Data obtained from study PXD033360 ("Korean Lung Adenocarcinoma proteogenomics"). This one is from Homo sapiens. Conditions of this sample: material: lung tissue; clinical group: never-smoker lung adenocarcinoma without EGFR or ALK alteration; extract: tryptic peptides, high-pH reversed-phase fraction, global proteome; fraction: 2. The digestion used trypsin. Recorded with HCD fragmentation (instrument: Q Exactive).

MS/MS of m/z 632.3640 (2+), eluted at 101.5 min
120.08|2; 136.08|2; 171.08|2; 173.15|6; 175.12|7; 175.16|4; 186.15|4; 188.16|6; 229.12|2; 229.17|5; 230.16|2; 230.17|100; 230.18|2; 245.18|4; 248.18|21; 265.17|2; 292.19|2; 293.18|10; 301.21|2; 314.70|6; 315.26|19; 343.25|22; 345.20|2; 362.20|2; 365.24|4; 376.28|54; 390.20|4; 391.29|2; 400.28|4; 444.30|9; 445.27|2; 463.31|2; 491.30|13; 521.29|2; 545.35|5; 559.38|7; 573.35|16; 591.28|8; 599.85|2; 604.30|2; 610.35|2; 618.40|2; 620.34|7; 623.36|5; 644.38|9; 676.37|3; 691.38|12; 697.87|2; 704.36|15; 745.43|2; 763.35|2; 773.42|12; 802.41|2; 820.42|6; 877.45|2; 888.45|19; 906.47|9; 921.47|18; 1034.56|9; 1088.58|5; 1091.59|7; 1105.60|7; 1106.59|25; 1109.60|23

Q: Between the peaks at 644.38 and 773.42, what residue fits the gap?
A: The spacing of 129.04 matches glutamate (E), whose residue mass is 129.04.

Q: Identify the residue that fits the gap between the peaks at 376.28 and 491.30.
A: That is a gap of 115.02, so it matches aspartate (D) (residue mass 115.03).

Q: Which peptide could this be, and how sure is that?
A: (tmt)-LTEAEDK(tmt)
Match probability: 99%
Close rivals: nothing close

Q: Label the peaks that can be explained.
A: intact tag 230.17; a1 315.26; b1 343.25; y1 376.28; b2 444.30; y2 491.30; a3 545.35; b3 573.35; y3 620.34; p-H2O^2 623.36; b4 644.38; y4 691.38; a5 745.43; b5 773.42; y5-H2O 802.41; y5 820.42; b6 888.45; y6 921.47

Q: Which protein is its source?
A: Rab GTPase-binding effector protein 1 (RABEP1, Q15276), residues 202 to 208.